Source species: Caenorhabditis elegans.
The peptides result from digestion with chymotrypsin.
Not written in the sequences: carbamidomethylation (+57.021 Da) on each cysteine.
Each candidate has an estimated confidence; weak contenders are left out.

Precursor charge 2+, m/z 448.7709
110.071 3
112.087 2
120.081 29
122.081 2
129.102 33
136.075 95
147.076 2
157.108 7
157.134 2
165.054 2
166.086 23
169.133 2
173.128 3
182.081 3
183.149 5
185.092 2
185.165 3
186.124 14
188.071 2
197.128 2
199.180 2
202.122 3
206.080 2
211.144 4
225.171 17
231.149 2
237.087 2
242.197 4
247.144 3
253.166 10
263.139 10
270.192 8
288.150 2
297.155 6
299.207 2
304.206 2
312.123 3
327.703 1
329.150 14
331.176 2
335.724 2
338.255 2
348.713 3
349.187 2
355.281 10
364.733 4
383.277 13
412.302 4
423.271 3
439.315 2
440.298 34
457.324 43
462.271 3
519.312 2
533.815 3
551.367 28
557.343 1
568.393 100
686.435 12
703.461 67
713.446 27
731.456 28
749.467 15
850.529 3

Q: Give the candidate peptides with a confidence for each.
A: RIIGKYF, almost certain, 99%

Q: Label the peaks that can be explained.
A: immonium R-NH3 at 112.087, immonium F at 120.081, immonium Y at 136.075, y1 at 166.086, internal GK at 186.124, a2 at 242.197, b2-NH3 at 253.166, b2 at 270.192, internal IGK at 299.207, y2 at 329.150, internal GKY at 349.187, a3 at 355.281, b3 at 383.277, a4 at 412.302, b4-NH3 at 423.271, b4 at 440.298, internal IGKY at 462.271, b5-NH3 at 551.367, b5 at 568.393, a6 at 703.461, b6-H2O at 713.446, b6 at 731.456